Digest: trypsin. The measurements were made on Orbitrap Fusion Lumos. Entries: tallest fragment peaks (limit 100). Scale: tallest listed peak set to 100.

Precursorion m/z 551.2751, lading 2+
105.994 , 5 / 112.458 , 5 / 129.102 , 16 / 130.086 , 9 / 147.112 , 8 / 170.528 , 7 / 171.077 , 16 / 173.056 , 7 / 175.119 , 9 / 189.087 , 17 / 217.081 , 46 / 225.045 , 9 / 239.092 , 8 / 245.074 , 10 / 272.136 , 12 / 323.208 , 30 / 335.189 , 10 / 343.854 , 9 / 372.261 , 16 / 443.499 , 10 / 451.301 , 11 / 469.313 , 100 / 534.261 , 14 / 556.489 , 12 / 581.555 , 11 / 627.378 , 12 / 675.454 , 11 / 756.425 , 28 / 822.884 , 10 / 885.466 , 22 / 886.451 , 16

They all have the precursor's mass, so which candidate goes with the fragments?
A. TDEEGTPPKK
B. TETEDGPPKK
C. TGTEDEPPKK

Answer: A
b and y ion matches: 7 for A, 3 for B and 3 for C.

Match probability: 99%
Peak identities: y1-H2O at 129.102; y1-NH3 at 130.086; y1 at 147.112; a2 at 189.087; b2 at 217.081; int(PPK) at 323.208; y3 at 372.261; y4-H2O at 451.301; y4 at 469.313; y6 at 627.378; y7 at 756.425; y8 at 885.466